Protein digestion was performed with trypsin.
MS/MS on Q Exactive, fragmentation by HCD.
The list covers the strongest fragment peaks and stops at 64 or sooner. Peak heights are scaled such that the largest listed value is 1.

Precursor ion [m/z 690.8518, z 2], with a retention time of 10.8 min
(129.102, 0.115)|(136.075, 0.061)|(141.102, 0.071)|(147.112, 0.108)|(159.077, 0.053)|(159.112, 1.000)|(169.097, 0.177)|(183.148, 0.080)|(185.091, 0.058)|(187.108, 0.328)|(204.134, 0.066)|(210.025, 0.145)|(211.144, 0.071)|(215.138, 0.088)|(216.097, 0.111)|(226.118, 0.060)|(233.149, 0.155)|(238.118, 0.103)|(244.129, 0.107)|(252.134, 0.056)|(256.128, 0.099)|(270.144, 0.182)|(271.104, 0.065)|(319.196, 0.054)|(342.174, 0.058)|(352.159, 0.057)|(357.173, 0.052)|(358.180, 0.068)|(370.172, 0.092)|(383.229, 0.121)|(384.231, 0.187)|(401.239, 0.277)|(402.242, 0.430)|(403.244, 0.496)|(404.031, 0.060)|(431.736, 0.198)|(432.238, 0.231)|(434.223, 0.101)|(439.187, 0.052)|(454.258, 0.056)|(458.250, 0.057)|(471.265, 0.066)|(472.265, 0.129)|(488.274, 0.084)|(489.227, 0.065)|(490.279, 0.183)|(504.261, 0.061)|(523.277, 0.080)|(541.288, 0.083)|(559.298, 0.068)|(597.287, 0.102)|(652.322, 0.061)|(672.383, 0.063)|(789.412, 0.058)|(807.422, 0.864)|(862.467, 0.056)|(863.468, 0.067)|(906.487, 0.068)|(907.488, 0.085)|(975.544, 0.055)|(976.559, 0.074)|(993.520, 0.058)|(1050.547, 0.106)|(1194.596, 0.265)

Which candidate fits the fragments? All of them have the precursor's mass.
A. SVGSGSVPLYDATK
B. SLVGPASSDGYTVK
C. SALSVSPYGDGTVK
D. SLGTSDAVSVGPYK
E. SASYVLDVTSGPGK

A

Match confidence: 99%
Peaks accounted for: 129.102 y1-H2O+; 136.075 Y immonium; 147.112 y1+; 159.112 a2+; 169.097 b2-H2O+; 183.148 int(PL-CO); 187.108 b2+; 211.144 int(PL); 226.118 b3-H2O+; 244.129 b3+; 319.196 y3+; 370.172 b5-H2O+; 434.223 y4+; 597.287 y5+; 789.412 y7-H2O+; 807.422 y7+; 906.487 y8+; 993.520 y9+; 1050.547 y10+; 1194.596 y12+